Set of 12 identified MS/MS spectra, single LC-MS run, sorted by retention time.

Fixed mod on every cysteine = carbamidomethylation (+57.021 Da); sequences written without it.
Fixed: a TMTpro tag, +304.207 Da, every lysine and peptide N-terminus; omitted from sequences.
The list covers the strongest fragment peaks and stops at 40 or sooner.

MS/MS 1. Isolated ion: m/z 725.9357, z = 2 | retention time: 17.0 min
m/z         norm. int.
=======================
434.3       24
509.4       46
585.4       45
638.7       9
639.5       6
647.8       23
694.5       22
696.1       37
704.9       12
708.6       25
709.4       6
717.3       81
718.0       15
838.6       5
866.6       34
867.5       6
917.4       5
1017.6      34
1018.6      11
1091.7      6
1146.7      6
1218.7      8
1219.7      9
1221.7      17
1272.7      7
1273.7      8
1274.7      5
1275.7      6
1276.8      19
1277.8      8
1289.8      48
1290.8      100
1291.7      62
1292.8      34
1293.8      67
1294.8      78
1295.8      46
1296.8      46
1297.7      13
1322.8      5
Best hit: EKPQGQR (fairly high, 95%)
Annotated peaks:
434.3,b1
509.4,y6²⁺
585.4,y5
717.3,precursor-H2O²⁺
838.6,a2
866.6,b2
867.5,b2 13C
1017.6,y6
1018.6,y6 13C
1091.7,b4
1276.8,b6
1277.8,b6 13C

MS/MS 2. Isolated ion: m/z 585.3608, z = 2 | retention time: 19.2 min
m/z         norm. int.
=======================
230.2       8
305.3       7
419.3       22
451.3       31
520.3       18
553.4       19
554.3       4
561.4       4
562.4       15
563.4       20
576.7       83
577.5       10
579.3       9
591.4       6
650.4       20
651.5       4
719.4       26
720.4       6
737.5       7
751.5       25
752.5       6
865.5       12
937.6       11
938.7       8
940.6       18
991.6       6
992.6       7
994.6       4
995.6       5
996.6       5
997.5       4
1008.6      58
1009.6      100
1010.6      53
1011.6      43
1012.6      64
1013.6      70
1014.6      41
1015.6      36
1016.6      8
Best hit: AGGAASK (fairly high, 90%)
Annotated peaks:
451.3,y1
520.3,y2-H2O
561.4,b4
576.7,precursor-H2O²⁺
591.4,y3-H2O
719.4,b6
737.5,y5

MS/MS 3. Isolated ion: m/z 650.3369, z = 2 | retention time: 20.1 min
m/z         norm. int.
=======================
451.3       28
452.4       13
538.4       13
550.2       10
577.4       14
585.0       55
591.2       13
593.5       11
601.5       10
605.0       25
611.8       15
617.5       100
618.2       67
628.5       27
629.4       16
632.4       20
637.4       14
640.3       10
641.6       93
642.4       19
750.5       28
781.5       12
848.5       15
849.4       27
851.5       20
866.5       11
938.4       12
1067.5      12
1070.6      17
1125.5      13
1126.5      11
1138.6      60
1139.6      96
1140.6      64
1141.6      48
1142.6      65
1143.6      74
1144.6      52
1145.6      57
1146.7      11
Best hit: GSSTITCNR (fairly high, 90%)
Annotated peaks:
550.2,y4
637.4,b4
641.6,precursor-H2O²⁺
750.5,b5
851.5,y7 or b6
938.4,y8
1125.5,b8
1126.5,b8 13C

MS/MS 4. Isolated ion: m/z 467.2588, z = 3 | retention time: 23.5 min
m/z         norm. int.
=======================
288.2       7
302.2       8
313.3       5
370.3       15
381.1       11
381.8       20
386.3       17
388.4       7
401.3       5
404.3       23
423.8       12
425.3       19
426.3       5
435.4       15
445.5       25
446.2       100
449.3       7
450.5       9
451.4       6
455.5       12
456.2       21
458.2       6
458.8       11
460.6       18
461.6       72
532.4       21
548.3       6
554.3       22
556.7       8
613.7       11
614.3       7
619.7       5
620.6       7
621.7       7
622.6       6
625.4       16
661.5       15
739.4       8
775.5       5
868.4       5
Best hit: VQENAEHIR (high, 99%)
Annotated peaks:
288.2,y2
313.3,y5²⁺
370.3,y6²⁺
388.4,b4²⁺
404.3,b1
423.8,b5²⁺
425.3,y3
426.3,y3 13C
461.6,precursor-H2O³⁺
532.4,b2
554.3,y4
556.7,b7²⁺
613.7,b8²⁺
625.4,y5
661.5,b3
739.4,y6
775.5,b4
868.4,y7

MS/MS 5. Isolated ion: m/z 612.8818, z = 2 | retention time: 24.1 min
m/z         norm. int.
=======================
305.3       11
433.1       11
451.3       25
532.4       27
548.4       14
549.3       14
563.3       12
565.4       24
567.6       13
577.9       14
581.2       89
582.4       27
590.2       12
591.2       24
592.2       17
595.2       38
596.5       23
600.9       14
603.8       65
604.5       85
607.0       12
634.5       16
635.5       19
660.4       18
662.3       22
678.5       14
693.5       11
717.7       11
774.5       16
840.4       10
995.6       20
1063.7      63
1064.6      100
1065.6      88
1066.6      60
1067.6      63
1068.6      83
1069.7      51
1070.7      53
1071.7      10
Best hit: AGGLGGGK (fairly high, 95%)
Annotated peaks:
451.3,y1
548.4,y3-NH3
565.4,y3
603.8,precursor-H2O²⁺
660.4,b5
774.5,b7

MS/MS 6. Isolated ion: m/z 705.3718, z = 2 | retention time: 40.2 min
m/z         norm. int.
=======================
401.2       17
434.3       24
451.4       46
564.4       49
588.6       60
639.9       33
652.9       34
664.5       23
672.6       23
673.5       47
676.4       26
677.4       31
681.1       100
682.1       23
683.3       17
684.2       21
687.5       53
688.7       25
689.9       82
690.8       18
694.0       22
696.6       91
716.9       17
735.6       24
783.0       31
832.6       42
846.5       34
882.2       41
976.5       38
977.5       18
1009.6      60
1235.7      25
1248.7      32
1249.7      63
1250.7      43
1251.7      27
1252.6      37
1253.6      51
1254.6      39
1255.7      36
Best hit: ENQGLYPER (high, 99%)
Annotated peaks:
401.2,y3
434.3,b1
564.4,y4
676.4,b3
677.4,y5
696.6,precursor-H2O²⁺
846.5,b5
976.5,y8
977.5,y8 13C
1009.6,b6
1235.7,b8

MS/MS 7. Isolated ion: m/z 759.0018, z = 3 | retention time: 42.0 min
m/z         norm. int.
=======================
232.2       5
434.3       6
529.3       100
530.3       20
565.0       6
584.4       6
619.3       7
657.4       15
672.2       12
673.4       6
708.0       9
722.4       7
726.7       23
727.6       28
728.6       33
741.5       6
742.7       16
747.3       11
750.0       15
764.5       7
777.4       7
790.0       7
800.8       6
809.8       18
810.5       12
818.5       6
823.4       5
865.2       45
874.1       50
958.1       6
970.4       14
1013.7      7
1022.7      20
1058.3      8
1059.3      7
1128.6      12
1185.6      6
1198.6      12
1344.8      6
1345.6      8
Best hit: EQCTM[+15.9949]GTGCCLQPAEGR (high, 99%)
Annotated peaks:
232.2,y2
434.3,b1
529.3,y5
530.3,y5 13C
584.4,b8-H2O²⁺
657.4,y6
722.4,b3
726.7,y13²⁺
777.4,y14²⁺
809.8,b11²⁺
823.4,b4
865.2,b12-H2O²⁺
874.1,b12²⁺
958.1,b14²⁺
970.4,b5
1022.7,b15²⁺
1128.6,b7
1185.6,b8
1345.6,b9

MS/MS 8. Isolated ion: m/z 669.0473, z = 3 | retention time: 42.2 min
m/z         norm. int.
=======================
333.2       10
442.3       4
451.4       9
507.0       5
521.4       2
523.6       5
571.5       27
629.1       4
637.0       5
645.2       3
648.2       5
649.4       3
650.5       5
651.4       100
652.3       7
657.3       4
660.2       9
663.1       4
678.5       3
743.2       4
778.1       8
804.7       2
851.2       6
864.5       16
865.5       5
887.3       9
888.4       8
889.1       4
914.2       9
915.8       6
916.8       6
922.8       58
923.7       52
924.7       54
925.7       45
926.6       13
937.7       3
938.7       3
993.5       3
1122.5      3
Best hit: SEEVDEEKK (fairly high, 90%)
Annotated peaks:
442.3,y2²⁺
451.4,y1
507.0,y3²⁺
521.4,b2
571.5,y4²⁺
629.1,y5²⁺
650.5,b3
678.5,y6²⁺
743.2,y7²⁺
778.1,b8²⁺
864.5,b5
865.5,b5 13C
993.5,b6
1122.5,b7

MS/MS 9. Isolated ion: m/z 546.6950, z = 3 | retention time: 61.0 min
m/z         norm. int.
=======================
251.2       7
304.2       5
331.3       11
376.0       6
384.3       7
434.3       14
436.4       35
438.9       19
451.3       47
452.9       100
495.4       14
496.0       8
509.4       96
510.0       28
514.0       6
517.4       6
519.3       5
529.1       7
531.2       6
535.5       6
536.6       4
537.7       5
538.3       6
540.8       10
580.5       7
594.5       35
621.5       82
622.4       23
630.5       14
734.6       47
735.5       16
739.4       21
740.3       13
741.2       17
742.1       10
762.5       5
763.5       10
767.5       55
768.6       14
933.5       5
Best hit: VLLHHLAVK (high, 99%)
Annotated peaks:
384.3,b4²⁺
434.3,y1-NH3
436.4,y5²⁺
451.3,y1
452.9,b5²⁺
509.4,b6²⁺
517.4,b2
540.8,precursor-H2O³⁺
594.5,b8²⁺
621.5,y3
622.4,y3 13C
630.5,b3
734.6,y4
735.5,y4 13C
767.5,b4
768.6,b4 13C

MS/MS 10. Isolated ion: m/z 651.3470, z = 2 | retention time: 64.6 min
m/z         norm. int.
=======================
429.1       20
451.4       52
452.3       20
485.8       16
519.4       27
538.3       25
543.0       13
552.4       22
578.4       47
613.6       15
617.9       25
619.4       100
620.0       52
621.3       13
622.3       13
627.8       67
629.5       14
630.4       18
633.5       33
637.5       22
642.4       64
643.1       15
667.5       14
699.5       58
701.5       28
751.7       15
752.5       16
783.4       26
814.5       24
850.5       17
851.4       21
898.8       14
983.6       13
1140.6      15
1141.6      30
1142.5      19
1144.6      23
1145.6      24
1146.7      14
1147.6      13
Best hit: FMAEVGTSR (fairly high, 85%)
Annotated peaks:
519.4,y5
630.4,y6-H2O
642.4,precursor-H2O²⁺
783.4,b4
850.5,y8

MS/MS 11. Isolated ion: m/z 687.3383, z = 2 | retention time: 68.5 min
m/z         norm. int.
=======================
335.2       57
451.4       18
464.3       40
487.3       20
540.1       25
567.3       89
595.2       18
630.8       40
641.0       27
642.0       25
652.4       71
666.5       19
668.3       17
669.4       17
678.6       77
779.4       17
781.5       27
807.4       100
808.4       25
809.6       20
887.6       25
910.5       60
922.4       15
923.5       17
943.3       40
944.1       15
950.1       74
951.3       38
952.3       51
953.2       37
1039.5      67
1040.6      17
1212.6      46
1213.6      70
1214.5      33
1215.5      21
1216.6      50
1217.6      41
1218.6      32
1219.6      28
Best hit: FDTLEECR (high, 99%)
Annotated peaks:
335.2,y2
464.3,y3
567.3,b2
668.3,b3
678.6,precursor-H2O²⁺
781.5,b4
807.4,y6
808.4,y6 13C
910.5,b5
922.4,y7
1039.5,b6
1040.6,b6 13C

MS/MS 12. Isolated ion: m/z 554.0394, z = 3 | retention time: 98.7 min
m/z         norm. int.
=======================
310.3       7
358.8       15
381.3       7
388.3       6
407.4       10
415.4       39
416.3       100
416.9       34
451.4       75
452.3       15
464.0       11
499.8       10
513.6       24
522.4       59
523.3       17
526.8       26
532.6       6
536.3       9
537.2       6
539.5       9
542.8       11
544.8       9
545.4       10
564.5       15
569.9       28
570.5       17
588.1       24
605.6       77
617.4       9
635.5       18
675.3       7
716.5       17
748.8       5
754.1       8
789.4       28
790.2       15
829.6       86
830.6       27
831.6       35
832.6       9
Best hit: VVNVIPVIAK (fairly high, 95%)
Annotated peaks:
415.4,b5²⁺
416.3,y5²⁺
451.4,y1
452.3,y1 13C
464.0,b6²⁺
513.6,b7²⁺
522.4,y2
523.3,y2 13C
569.9,b8²⁺
605.6,b9²⁺
617.4,b3
635.5,y3
716.5,b4
829.6,b5
830.6,b5 13C
831.6,y5
832.6,y5 13C

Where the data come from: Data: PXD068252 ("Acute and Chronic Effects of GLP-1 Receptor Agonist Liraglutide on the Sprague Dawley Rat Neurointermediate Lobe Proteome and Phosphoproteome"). Sample origin: Rattus norvegicus. Conditions of this sample: material: neurointermediate lobe of pituitary; strain: Sprague Dawley; fraction: 12. Proteins were subjected to digestion with trypsin. Instrument: Orbitrap Fusion Lumos (fragmentation by CID). Expect fragment mass errors of up to 0.5 m/z.